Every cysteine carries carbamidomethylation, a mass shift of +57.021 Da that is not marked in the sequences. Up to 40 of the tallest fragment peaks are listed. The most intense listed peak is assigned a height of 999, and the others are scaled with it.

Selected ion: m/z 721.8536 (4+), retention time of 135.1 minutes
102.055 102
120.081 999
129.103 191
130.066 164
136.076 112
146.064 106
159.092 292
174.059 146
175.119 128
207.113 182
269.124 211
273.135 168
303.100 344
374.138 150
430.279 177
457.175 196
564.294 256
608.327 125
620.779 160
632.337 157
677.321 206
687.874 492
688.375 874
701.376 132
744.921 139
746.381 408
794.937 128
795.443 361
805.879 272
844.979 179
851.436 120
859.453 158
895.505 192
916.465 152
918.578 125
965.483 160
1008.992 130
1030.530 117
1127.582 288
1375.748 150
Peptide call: NWKPYHQDGNIWAFPGNINSDGVVR
Match probability: 0.90
Modified residues: none | Chemical formula: C131H186N38O37 | Theoretical neutral mass: 2883.3841 Da | Precursor mass error: +0.4 ppm | Explained intensity: 43% | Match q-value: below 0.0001 | From protein: Contactin-associated protein-like 2 (CNTNAP2, Q9UHC6) | Taxon: Homo sapiens | Precursor neutral mass: 2883.385 Da | Order not shown by the fragments: N1-N10, W12-A13, G16-I18, S20-D21, G22-V24
Ion assignments:
- imm. F, 120.081
- imm. Y, 136.076
- imm. W, 159.092
- y1, 175.119
- int. PGN, 269.124
- a2, 273.135
- y4, 430.279
- y11 2+, 564.294
- b10 2+, 620.779
- y6, 632.337
- b11 2+, 677.321
- y7, 746.381
- b13 2+, 805.879
- y10, 1030.530
- y11, 1127.582

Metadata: The biological source of the sample is Homo sapiens. Recorded for this sample: material: brain tissue; clinical group: idiopathic Parkinson's disease. Digest: trypsin. How were the spectra acquired? On Q Exactive HF, using HCD.